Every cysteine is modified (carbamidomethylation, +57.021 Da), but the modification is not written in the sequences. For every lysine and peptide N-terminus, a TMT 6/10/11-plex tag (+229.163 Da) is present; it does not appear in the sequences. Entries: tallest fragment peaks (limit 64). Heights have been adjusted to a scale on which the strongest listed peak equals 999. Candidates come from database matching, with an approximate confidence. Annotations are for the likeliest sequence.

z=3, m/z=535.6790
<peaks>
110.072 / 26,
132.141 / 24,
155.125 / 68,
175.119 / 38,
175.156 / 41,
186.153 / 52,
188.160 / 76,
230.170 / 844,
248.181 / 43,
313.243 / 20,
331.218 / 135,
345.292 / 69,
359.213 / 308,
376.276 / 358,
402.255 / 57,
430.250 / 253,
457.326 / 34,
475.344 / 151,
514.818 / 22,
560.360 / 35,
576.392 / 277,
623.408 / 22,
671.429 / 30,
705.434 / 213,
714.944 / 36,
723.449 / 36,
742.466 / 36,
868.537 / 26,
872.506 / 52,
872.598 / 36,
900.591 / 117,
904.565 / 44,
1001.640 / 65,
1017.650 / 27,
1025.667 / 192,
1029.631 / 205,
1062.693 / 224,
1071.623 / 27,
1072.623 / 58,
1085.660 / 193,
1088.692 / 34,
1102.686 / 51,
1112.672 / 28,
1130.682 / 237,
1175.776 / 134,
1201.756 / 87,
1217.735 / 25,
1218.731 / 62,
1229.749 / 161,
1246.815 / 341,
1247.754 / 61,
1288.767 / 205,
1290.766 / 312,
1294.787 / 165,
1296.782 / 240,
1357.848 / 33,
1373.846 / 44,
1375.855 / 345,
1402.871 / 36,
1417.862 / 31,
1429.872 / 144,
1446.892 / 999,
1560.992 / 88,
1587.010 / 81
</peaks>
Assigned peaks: tag ion 230.17, a1 331.22, b1 359.21, y1 376.28, a2 402.26, b2 430.25, y2 475.34, y3 576.39, int. AIKE 671.43, y4 705.43, a4 872.60, b4 900.59, a5 1001.64, b5 1029.63, y5 1062.69, a6 1102.69, b6-H2O 1112.67, b6 1130.68, y6 1175.78, a7 1201.76, b7 1229.75, y7 1246.82
Call: EAIKETVK
Est. probability: 0.99
Chemical formula: C64[13C]12H132N13[15N]3O20
Monoisotopic mass: 1604.0117 Da
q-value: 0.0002
Species: Staphylococcus aureus
Order not shown by the fragments: none

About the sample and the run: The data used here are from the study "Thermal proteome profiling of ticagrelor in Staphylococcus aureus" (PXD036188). Sample source (organism): Staphylococcus aureus. Experimental condition: tmt mix: ticagrelor doses and temperatures (2D thermal proteome profiling). enzyme=trypsin. Spectrometer: Q Exactive.